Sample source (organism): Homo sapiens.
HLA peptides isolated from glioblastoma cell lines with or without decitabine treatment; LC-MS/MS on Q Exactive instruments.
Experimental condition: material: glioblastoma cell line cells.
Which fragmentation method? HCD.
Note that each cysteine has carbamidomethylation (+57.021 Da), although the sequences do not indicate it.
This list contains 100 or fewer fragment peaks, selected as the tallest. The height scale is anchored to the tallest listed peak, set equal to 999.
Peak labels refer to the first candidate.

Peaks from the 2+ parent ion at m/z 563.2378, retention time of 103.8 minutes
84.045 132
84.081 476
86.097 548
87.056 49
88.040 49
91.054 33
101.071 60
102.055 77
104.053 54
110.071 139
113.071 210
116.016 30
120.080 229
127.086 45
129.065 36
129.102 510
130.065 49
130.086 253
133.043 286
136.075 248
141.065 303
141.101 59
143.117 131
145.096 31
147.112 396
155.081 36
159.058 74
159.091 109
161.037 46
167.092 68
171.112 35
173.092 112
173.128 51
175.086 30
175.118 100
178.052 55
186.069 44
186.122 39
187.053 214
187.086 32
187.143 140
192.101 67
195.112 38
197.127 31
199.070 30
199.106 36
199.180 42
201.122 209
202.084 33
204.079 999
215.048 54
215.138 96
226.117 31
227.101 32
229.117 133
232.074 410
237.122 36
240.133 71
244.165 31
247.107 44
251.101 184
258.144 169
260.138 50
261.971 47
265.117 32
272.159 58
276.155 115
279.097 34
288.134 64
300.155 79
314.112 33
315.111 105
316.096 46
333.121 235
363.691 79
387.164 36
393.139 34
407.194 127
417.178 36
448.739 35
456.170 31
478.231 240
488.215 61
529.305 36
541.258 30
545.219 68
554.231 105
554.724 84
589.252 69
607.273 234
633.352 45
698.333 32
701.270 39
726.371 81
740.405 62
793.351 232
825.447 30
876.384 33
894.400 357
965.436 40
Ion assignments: y1 +K 147.112, y2 +E 276.155, y3 +M 407.194, y4 +A 478.231, y5 +E 607.273, y6 +W 793.351, y7 +T 894.400, y8 +A 965.436, b2 +CA 232.074, b3 +T 333.121, y1-H2O 129.102, y1-NH3 130.086, y2-H2O 258.144, y7-H2O 876.384, b3-H2O 315.111, b6-H2O 701.270, a1 133.043, a2 204.079, precursor-H2O 2+ 554.231, precursor-NH3 2+ 554.724, internal AT-CO 145.096, internal AT-H2O 155.081, internal AT 173.092, internal TW-CO 260.138, internal TW 288.134, internal WEA 387.164, internal TWE 417.178, internal ATWE 488.215, E-H2O immonium 84.045, K-NH3 immonium 84.081, E immonium 102.055, M immonium 104.053, W immonium 159.091
First choice: CATWEAMEK
Estimated confidence: 99%
Modifications: only the fixed ones
Bond coverage: 8 of 8
Neutral mass: 1124.461 Da
Order not fixed by the main ion series: none